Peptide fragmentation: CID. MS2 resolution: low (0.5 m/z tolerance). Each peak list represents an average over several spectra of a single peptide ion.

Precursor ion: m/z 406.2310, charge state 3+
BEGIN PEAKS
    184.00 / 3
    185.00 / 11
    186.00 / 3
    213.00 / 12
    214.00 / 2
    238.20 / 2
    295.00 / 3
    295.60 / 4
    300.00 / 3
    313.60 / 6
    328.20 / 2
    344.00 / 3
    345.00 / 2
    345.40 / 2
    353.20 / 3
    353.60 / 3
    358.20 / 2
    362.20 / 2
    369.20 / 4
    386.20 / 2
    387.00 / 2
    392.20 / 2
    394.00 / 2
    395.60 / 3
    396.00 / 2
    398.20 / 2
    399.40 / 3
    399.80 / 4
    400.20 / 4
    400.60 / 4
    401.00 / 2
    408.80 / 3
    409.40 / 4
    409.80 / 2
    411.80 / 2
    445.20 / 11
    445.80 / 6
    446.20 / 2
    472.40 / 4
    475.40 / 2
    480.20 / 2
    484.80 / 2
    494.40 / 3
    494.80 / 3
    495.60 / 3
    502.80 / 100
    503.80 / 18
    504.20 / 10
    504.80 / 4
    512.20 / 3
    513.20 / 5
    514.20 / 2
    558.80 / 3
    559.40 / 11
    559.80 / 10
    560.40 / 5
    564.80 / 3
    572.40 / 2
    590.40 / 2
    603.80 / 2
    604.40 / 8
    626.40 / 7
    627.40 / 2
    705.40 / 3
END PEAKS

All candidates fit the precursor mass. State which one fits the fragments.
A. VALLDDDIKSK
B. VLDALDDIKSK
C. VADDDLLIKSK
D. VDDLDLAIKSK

The answer is B. The matched b and y ions number 10 for A, 16 for B, 7 for C and 4 for D.

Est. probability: 99%
Fragment matches:
m/z 475.40: y4
m/z 590.40: y5
m/z 705.40: y6
m/z 445.20: y8++
m/z 502.80: y9++
m/z 559.40: y10++
m/z 213.00: b2
m/z 328.20: b3
m/z 185.00: a2